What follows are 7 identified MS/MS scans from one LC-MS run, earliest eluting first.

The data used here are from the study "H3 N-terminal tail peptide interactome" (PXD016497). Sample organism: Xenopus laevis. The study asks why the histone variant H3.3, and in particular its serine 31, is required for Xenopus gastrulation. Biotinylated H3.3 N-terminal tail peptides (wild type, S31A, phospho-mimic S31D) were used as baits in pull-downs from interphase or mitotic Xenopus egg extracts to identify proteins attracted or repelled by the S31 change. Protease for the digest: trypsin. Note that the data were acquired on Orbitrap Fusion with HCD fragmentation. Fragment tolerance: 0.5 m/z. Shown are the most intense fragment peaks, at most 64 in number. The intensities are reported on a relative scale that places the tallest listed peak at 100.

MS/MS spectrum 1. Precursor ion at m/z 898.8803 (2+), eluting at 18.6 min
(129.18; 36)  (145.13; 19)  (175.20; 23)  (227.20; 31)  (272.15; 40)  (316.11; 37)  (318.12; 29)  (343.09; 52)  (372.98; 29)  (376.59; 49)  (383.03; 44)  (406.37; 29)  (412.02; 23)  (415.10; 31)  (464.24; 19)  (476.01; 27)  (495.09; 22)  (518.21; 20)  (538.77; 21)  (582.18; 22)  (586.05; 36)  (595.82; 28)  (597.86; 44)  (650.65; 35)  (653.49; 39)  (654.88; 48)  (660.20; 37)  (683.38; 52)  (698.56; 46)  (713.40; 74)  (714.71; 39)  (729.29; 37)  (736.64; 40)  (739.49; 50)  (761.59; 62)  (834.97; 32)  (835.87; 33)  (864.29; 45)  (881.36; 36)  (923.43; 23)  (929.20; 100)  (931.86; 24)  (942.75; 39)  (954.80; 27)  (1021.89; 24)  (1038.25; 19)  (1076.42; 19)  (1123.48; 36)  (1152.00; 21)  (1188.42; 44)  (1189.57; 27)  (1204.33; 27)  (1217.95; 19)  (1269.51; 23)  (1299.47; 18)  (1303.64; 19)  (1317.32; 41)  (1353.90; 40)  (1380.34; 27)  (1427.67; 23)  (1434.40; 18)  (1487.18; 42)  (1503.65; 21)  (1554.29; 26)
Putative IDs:
#1 SGSMTEQM(ox)TNEQNAPR - 0.85
Monoisotopic mass: 1795.7465 Da
Intensity explained: 16%
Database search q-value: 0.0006
Protein: MGC83495 protein (vwa5a.2.L, Q6IND5)
Protein positions: 288-303
Peak annotations:
(129.18; 36)(?)  (145.13; 19)(b_2)  (175.20; 23)(y_1)  (227.20; 31)(?)  (272.15; 40)(y_2)  (316.11; 37)(?)  (318.12; 29)(?)  (343.09; 52)(y_3)  (372.98; 29)(?)  (376.59; 49)(?)  (383.03; 44)(?)  (406.37; 29)(?)  (412.02; 23)(?)  (415.10; 31)(?)  (464.24; 19)(b_5)  (476.01; 27)(?)  (495.09; 22)(?)  (518.21; 20)(?)  (538.77; 21)(y_9^2)  (582.18; 22)(?)  (586.05; 36)(?)  (595.82; 28)(?)  (597.86; 44)(?)  (650.65; 35)(?)  (653.49; 39)(?)  (654.88; 48)(?)  (660.20; 37)(?)  (683.38; 52)(?)  (698.56; 46)(?)  (713.40; 74)(?)  (714.71; 39)(?)  (729.29; 37)(?)  (736.64; 40)(?)  (739.49; 50)(?)  (761.59; 62)(?)  (834.97; 32)(?)  (835.87; 33)(?)  (864.29; 45)(?)  (881.36; 36)(?)  (923.43; 23)(?)  (929.20; 100)(y_8)  (931.86; 24)(?)  (942.75; 39)(?)  (954.80; 27)(?)  (1021.89; 24)(?)  (1038.25; 19)(?)  (1076.42; 19)(y_9)  (1123.48; 36)(?)  (1152.00; 21)(?)  (1188.42; 44)(?)  (1189.57; 27)(?)  (1204.33; 27)(y_10)  (1217.95; 19)(?)  (1269.51; 23)(?)  (1299.47; 18)(?)  (1303.64; 19)(?)  (1317.32; 41)(?)  (1353.90; 40)(?)  (1380.34; 27)(?)  (1427.67; 23)(?)  (1434.40; 18)(y_12)  (1487.18; 42)(?)  (1503.65; 21)(?)  (1554.29; 26)(?)

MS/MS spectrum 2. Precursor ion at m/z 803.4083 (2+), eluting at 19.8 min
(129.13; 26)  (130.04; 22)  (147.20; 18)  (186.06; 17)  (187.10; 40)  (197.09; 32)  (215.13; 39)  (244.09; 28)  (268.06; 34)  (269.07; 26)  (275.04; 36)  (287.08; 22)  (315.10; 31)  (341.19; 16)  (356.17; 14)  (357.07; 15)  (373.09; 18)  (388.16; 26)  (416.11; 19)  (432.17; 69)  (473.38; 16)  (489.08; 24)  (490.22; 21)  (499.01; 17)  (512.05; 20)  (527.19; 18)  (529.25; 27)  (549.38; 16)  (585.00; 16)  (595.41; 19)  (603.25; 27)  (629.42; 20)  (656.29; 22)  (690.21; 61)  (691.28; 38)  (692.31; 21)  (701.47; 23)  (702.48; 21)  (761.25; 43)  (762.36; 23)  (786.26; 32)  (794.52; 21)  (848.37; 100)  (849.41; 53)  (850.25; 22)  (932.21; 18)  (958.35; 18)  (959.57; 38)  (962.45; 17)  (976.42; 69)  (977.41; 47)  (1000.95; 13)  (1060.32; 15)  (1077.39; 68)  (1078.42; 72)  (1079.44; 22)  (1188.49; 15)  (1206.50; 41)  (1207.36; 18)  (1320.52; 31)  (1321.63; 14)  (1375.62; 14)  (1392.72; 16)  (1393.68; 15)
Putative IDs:
#1 LTANETQSASNTLQK - 0.99
Monoisotopic mass: 1604.8006 Da
Intensity explained: 50%
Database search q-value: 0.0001
Peak annotations:
(129.13; 26)(?)  (130.04; 22)(?)  (147.20; 18)(?)  (186.06; 17)(?)  (187.10; 40)(a_2)  (197.09; 32)(b_2-18)  (215.13; 39)(b_2)  (244.09; 28)(?)  (268.06; 34)(b_3-18)  (269.07; 26)(?)  (275.04; 36)(y_2)  (287.08; 22)(?)  (315.10; 31)(?)  (341.19; 16)(?)  (356.17; 14)(?)  (357.07; 15)(?)  (373.09; 18)(?)  (388.16; 26)(y_3)  (416.11; 19)(?)  (432.17; 69)(?)  (473.38; 16)(?)  (489.08; 24)(y_4 or y_9^2)  (490.22; 21)(?)  (499.01; 17)(?)  (512.05; 20)(b_5-17)  (527.19; 18)(?)  (529.25; 27)(b_5)  (549.38; 16)(?)  (585.00; 16)(?)  (595.41; 19)(?)  (603.25; 27)(y_5)  (629.42; 20)(?)  (656.29; 22)(?)  (690.21; 61)(y_6)  (691.28; 38)(?)  (692.31; 21)(?)  (701.47; 23)(?)  (702.48; 21)(?)  (761.25; 43)(y_7)  (762.36; 23)(y_7 M+1)  (786.26; 32)(?)  (794.52; 21)(precursor-18^2)  (848.37; 100)(y_8)  (849.41; 53)(y_8 M+1)  (850.25; 22)(?)  (932.21; 18)(?)  (958.35; 18)(?)  (959.57; 38)(?)  (962.45; 17)(?)  (976.42; 69)(y_9)  (977.41; 47)(y_9 M+1)  (1000.95; 13)(?)  (1060.32; 15)(?)  (1077.39; 68)(y_10)  (1078.42; 72)(?)  (1079.44; 22)(?)  (1188.49; 15)(y_11-18)  (1206.50; 41)(y_11)  (1207.36; 18)(y_11 M+1)  (1320.52; 31)(y_12)  (1321.63; 14)(y_12 M+1)  (1375.62; 14)(?)  (1392.72; 16)(?)  (1393.68; 15)(?)

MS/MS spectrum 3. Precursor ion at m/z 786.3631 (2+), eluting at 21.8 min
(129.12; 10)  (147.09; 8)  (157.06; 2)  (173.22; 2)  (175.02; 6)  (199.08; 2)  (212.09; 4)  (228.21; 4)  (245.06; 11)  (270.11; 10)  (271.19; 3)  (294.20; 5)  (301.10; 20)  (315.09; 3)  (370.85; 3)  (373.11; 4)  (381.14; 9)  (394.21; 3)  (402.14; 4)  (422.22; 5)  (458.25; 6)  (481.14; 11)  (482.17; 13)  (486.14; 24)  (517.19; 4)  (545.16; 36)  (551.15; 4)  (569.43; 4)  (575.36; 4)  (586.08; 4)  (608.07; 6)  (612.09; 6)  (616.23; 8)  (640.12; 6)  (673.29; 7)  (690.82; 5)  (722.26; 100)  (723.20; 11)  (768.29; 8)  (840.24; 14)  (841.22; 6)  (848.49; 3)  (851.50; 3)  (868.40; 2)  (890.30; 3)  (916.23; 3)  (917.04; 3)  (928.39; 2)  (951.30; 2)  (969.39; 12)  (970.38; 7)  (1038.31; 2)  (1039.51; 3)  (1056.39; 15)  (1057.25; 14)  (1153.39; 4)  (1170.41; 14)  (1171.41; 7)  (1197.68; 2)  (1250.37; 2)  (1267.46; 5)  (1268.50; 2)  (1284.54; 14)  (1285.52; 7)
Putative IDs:
#1 SSLNNSETQETSFK - 0.99
Monoisotopic mass: 1570.7111 Da
Intensity explained: 55%
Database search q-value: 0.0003
Peak annotations:
(129.12; 10)(y_1-18)  (147.09; 8)(y_1)  (157.06; 2)(b_2-18)  (173.22; 2)(?)  (175.02; 6)(b_2)  (199.08; 2)(?)  (212.09; 4)(?)  (228.21; 4)(?)  (245.06; 11)(?)  (270.11; 10)(b_3-18)  (271.19; 3)(?)  (294.20; 5)(y_2)  (301.10; 20)(?)  (315.09; 3)(?)  (370.85; 3)(?)  (373.11; 4)(?)  (381.14; 9)(y_3)  (394.21; 3)(?)  (402.14; 4)(b_4)  (422.22; 5)(?)  (458.25; 6)(?)  (481.14; 11)(?)  (482.17; 13)(y_4)  (486.14; 24)(?)  (517.19; 4)(?)  (545.16; 36)(?)  (551.15; 4)(?)  (569.43; 4)(?)  (575.36; 4)(a_6)  (586.08; 4)(?)  (608.07; 6)(?)  (612.09; 6)(?)  (616.23; 8)(?)  (640.12; 6)(?)  (673.29; 7)(?)  (690.82; 5)(?)  (722.26; 100)(y_6-17)  (723.20; 11)(y_6-17 M+1)  (768.29; 8)(?)  (840.24; 14)(y_7)  (841.22; 6)(y_7 M+1)  (848.49; 3)(?)  (851.50; 3)(?)  (868.40; 2)(?)  (890.30; 3)(?)  (916.23; 3)(?)  (917.04; 3)(?)  (928.39; 2)(?)  (951.30; 2)(y_8-18)  (969.39; 12)(y_8)  (970.38; 7)(y_8 M+1)  (1038.31; 2)(?)  (1039.51; 3)(?)  (1056.39; 15)(y_9)  (1057.25; 14)(?)  (1153.39; 4)(y_10-17)  (1170.41; 14)(y_10)  (1171.41; 7)(y_10 M+1)  (1197.68; 2)(?)  (1250.37; 2)(?)  (1267.46; 5)(y_11-17)  (1268.50; 2)(y_11-17 M+1)  (1284.54; 14)(y_11)  (1285.52; 7)(y_11 M+1)

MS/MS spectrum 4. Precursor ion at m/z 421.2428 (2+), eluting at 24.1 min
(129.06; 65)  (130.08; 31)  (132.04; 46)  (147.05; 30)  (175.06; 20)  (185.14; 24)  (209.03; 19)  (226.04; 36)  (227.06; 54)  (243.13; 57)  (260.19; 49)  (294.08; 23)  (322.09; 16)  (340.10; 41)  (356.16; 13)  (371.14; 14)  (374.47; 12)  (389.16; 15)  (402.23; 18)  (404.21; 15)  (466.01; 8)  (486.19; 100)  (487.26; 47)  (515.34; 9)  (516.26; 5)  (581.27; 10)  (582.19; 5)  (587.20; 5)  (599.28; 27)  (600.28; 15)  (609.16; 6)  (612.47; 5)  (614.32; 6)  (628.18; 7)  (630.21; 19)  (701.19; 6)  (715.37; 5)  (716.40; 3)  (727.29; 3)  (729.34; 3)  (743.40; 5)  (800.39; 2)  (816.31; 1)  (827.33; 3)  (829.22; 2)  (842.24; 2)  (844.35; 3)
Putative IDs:
#1 NQIPEIK - 0.99
Monoisotopic mass: 840.4705 Da
Intensity explained: 46%
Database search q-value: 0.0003
Peak annotations:
(129.06; 65)(y_1-18)  (130.08; 31)(?)  (132.04; 46)(?)  (147.05; 30)(y_1)  (175.06; 20)(?)  (185.14; 24)(?)  (209.03; 19)(?)  (226.04; 36)(b_2-17)  (227.06; 54)(?)  (243.13; 57)(b_2)  (260.19; 49)(y_2)  (294.08; 23)(?)  (322.09; 16)(?)  (340.10; 41)(?)  (356.16; 13)(b_3)  (371.14; 14)(y_3-18)  (374.47; 12)(?)  (389.16; 15)(y_3)  (402.23; 18)(?)  (404.21; 15)(?)  (466.01; 8)(?)  (486.19; 100)(y_4)  (487.26; 47)(?)  (515.34; 9)(?)  (516.26; 5)(?)  (581.27; 10)(y_5-18)  (582.19; 5)(?)  (587.20; 5)(?)  (599.28; 27)(y_5)  (600.28; 15)(?)  (609.16; 6)(?)  (612.47; 5)(?)  (614.32; 6)(?)  (628.18; 7)(?)  (630.21; 19)(?)  (701.19; 6)(?)  (715.37; 5)(?)  (716.40; 3)(?)  (727.29; 3)(y_6)  (729.34; 3)(?)  (743.40; 5)(?)  (800.39; 2)(?)  (816.31; 1)(?)  (827.33; 3)(?)  (829.22; 2)(?)  (842.24; 2)(?)  (844.35; 3)(?)

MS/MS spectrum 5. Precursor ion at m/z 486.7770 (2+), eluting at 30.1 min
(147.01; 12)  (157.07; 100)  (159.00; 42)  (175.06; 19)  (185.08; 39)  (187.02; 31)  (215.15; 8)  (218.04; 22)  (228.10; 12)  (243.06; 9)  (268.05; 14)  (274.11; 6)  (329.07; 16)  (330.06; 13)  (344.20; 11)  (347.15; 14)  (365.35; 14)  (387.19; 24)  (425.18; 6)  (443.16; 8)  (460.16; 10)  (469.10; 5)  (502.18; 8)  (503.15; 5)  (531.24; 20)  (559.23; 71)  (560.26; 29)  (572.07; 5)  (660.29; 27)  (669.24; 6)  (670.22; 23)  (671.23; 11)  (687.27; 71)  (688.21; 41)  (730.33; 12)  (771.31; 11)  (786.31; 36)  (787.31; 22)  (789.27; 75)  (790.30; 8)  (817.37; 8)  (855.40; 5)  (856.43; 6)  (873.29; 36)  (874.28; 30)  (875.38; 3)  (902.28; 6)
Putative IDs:
#1 VSVQGDLVR - 0.99
Monoisotopic mass: 971.5400 Da
Intensity explained: 61%
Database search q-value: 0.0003
Protein: Bifunctional glutamate/proline--tRNA ligase (eprs1.L, A0A8J1KP01)
Protein positions: 804-812
Peak annotations:
(147.01; 12)(?)  (157.07; 100)(y_1-18)  (159.00; 42)(a_2)  (175.06; 19)(y_1)  (185.08; 39)(?)  (187.02; 31)(b_2)  (215.15; 8)(?)  (218.04; 22)(?)  (228.10; 12)(?)  (243.06; 9)(?)  (268.05; 14)(b_3-18)  (274.11; 6)(y_2)  (329.07; 16)(?)  (330.06; 13)(?)  (344.20; 11)(y_6^2)  (347.15; 14)(?)  (365.35; 14)(?)  (387.19; 24)(y_3)  (425.18; 6)(?)  (443.16; 8)(a_5)  (460.16; 10)(?)  (469.10; 5)(?)  (502.18; 8)(y_4)  (503.15; 5)(?)  (531.24; 20)(?)  (559.23; 71)(y_5)  (560.26; 29)(y_5 M+1)  (572.07; 5)(?)  (660.29; 27)(?)  (669.24; 6)(y_6-18)  (670.22; 23)(y_6-17)  (671.23; 11)(y_6-17 M+1)  (687.27; 71)(y_6)  (688.21; 41)(y_6 M+1)  (730.33; 12)(?)  (771.31; 11)(?)  (786.31; 36)(y_7)  (787.31; 22)(y_7 M+1)  (789.27; 75)(?)  (790.30; 8)(?)  (817.37; 8)(?)  (855.40; 5)(y_8-18)  (856.43; 6)(y_8-17)  (873.29; 36)(y_8)  (874.28; 30)(?)  (875.38; 3)(?)  (902.28; 6)(?)

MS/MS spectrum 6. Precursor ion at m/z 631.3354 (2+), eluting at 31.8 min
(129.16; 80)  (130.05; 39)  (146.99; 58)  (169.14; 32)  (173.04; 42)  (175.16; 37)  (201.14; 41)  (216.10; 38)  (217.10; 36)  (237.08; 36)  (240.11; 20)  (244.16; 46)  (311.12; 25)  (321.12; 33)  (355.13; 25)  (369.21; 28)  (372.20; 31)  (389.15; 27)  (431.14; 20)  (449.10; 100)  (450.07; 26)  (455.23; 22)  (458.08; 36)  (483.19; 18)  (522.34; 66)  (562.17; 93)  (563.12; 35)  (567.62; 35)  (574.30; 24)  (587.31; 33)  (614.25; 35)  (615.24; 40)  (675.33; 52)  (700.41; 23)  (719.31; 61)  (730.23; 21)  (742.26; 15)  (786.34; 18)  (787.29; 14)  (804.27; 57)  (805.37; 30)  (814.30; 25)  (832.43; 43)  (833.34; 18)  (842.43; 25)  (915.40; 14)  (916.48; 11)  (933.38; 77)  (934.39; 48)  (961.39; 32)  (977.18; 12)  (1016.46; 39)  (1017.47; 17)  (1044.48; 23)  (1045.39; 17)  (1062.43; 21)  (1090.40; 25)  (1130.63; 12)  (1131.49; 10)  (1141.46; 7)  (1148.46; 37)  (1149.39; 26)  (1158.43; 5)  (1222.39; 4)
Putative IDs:
#1 LSQEEIISNTK - 0.99
Monoisotopic mass: 1260.6561 Da
Intensity explained: 42%
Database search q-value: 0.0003
Peak annotations:
(129.16; 80)(?)  (130.05; 39)(?)  (146.99; 58)(y_1)  (169.14; 32)(?)  (173.04; 42)(a_2)  (175.16; 37)(?)  (201.14; 41)(b_2)  (216.10; 38)(?)  (217.10; 36)(?)  (237.08; 36)(?)  (240.11; 20)(?)  (244.16; 46)(?)  (311.12; 25)(b_3-18)  (321.12; 33)(?)  (355.13; 25)(?)  (369.21; 28)(?)  (372.20; 31)(?)  (389.15; 27)(?)  (431.14; 20)(y_4-18)  (449.10; 100)(y_4)  (450.07; 26)(y_4 M+1)  (455.23; 22)(?)  (458.08; 36)(b_4)  (483.19; 18)(?)  (522.34; 66)(?)  (562.17; 93)(y_5)  (563.12; 35)(y_5 M+1)  (567.62; 35)(?)  (574.30; 24)(?)  (587.31; 33)(?)  (614.25; 35)(?)  (615.24; 40)(?)  (675.33; 52)(y_6)  (700.41; 23)(?)  (719.31; 61)(?)  (730.23; 21)(?)  (742.26; 15)(?)  (786.34; 18)(y_7-18)  (787.29; 14)(?)  (804.27; 57)(y_7)  (805.37; 30)(y_7 M+1)  (814.30; 25)(?)  (832.43; 43)(?)  (833.34; 18)(?)  (842.43; 25)(?)  (915.40; 14)(y_8-18)  (916.48; 11)(?)  (933.38; 77)(y_8)  (934.39; 48)(y_8 M+1)  (961.39; 32)(?)  (977.18; 12)(?)  (1016.46; 39)(?)  (1017.47; 17)(?)  (1044.48; 23)(y_9-17)  (1045.39; 17)(y_9-17 M+1)  (1062.43; 21)(?)  (1090.40; 25)(?)  (1130.63; 12)(?)  (1131.49; 10)(?)  (1141.46; 7)(?)  (1148.46; 37)(y_10)  (1149.39; 26)(y_10 M+1)  (1158.43; 5)(?)  (1222.39; 4)(?)

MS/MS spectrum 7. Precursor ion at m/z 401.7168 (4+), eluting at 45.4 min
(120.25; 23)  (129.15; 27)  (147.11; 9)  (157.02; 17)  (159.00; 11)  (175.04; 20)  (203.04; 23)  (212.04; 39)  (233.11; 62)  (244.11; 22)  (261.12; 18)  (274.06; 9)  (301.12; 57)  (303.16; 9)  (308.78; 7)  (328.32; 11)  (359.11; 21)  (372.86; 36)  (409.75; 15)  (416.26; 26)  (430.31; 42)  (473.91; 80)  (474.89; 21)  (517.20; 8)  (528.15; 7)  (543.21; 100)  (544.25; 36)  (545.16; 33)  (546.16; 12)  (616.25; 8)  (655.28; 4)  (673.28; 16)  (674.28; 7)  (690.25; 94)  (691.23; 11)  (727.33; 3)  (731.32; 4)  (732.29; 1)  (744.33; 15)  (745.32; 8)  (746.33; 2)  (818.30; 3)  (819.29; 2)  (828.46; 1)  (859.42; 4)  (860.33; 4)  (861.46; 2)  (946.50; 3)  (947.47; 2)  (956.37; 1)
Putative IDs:
#1 GSSWETPDKLSRLK - 0.99
Monoisotopic mass: 1602.8366 Da
Intensity explained: 20%
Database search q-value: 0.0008
Peak annotations:
(120.25; 23)(?)  (129.15; 27)(y_1-18)  (147.11; 9)(y_1)  (157.02; 17)(?)  (159.00; 11)(imm W)  (175.04; 20)(?)  (203.04; 23)(?)  (212.04; 39)(?)  (233.11; 62)(?)  (244.11; 22)(?)  (261.12; 18)(?)  (274.06; 9)(?)  (301.12; 57)(?)  (303.16; 9)(?)  (308.78; 7)(y_5^2)  (328.32; 11)(?)  (359.11; 21)(?)  (372.86; 36)(y_6^2 or b_7^2)  (409.75; 15)(?)  (416.26; 26)(y_3)  (430.31; 42)(y_7^2)  (473.91; 80)(?)  (474.89; 21)(?)  (517.20; 8)(?)  (528.15; 7)(?)  (543.21; 100)(?)  (544.25; 36)(?)  (545.16; 33)(?)  (546.16; 12)(?)  (616.25; 8)(y_5)  (655.28; 4)(?)  (673.28; 16)(b_12^2)  (674.28; 7)(?)  (690.25; 94)(?)  (691.23; 11)(?)  (727.33; 3)(?)  (731.32; 4)(?)  (732.29; 1)(?)  (744.33; 15)(y_6)  (745.32; 8)(?)  (746.33; 2)(?)  (818.30; 3)(?)  (819.29; 2)(?)  (828.46; 1)(?)  (859.42; 4)(y_7)  (860.33; 4)(?)  (861.46; 2)(?)  (946.50; 3)(?)  (947.47; 2)(?)  (956.37; 1)(?)